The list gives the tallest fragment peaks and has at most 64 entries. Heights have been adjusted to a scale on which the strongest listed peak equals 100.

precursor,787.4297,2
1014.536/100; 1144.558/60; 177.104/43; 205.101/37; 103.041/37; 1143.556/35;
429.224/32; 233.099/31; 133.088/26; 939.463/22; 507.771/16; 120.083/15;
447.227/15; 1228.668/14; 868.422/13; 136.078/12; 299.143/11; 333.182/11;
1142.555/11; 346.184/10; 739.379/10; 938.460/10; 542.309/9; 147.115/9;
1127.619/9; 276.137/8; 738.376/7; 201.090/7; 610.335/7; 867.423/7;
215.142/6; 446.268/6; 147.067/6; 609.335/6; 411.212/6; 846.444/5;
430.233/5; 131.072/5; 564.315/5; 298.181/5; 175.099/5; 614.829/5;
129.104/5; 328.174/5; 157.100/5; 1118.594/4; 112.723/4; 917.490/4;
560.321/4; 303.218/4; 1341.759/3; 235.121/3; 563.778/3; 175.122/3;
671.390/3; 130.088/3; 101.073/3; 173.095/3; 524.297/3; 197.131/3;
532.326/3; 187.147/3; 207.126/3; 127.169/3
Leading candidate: TMITLPAGVEEEKR
Confidence: near certain, 99%
Modified residues: none
Theoretical neutral mass: 1572.8181 Da
Precursor mass error: +17.0 ppm
Explained intensity: 43%
Cleavages seen: 8 of 13
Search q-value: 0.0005
Protein's organism: Carnobacterium divergens
Precursor neutral mass: 1572.845 Da
Fragment matches:
1014.536 y9
205.101 a2
429.224 b4-H2O
233.099 b2
507.771 y9^2
447.227 b4
1228.668 y11
346.184 b3
542.309 b5-H2O
1127.619 y10
215.142 internal IT
846.444 y7
564.315 y10^2
129.104 internal GV-CO
328.174 b3-H2O
157.100 internal GV
917.490 y8
560.321 b5
303.218 y2
1341.759 y12
175.122 y1
671.390 y12^2
197.131 internal IT-H2O
532.326 a5
187.147 internal IT-CO

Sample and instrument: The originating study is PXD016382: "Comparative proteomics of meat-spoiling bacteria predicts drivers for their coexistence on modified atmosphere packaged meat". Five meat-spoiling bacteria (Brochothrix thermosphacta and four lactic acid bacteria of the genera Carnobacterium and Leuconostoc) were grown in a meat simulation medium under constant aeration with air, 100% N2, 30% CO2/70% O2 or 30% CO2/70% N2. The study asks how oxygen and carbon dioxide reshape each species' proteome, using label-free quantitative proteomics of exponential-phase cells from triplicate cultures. The sample: material: bacterial cells; medium: meat simulation medium; time: exponential growth phase. Cleavage enzyme: trypsin. Data were collected with HCD fragmentation on Q Exactive HF-X.